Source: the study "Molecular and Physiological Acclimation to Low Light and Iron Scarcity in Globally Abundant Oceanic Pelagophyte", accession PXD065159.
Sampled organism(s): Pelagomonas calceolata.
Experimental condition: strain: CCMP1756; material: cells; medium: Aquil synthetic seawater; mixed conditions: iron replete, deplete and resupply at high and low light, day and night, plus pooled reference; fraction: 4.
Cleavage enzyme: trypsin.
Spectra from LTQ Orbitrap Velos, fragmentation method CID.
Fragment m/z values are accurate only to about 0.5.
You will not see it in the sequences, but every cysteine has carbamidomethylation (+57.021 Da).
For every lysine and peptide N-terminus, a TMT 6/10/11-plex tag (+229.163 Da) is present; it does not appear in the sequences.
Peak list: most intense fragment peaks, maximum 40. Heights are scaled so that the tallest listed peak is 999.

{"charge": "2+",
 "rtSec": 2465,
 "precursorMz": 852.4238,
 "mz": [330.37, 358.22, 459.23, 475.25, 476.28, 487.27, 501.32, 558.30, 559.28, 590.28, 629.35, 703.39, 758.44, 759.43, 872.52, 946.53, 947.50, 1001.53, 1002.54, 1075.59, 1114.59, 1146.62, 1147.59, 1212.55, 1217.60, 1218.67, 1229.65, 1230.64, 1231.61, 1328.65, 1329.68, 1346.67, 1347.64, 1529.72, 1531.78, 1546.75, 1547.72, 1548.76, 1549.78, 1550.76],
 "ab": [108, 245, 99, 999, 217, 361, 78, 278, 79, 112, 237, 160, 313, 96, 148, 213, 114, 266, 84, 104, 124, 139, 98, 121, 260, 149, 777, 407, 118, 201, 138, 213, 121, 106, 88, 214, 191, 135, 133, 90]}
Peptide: QEAAENELDVSNR (0.99)
Mods: only the fixed ones | Calculated monoisotopic mass: 1702.8325 Da | Backbone bonds with an ion: 11 of 12 | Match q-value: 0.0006 | Protein's organism: Pelagomonas calceolata | Residues whose order the peaks leave open: S11-N12
Annotation: 330.37: a(1) | 358.22: b(1) | 459.23: a(2) | 475.25: y(4) | 476.28: y(4)+i | 487.27: b(2) | 501.32: b(7)^2 | 558.30: b(3) | 559.28: b(3)+i | 590.28: y(5) | 629.35: b(4) | 703.39: y(6) | 758.44: b(5) | 759.43: b(5)+i | 872.52: b(6) | 946.53: y(8) | 947.50: y(8)+i | 1001.53: b(7) | 1002.54: b(7)+i | 1075.59: y(9) | 1114.59: b(8) | 1146.62: y(10) | 1147.59: y(10)+i | 1212.55: b(9)-NH3 | 1217.60: y(11) | 1218.67: y(11)+i | 1229.65: b(9) | 1230.64: b(9)+i | 1328.65: b(10) | 1329.68: b(10)+i | 1346.67: y(12) | 1347.64: y(12)+i | 1529.72: b(12)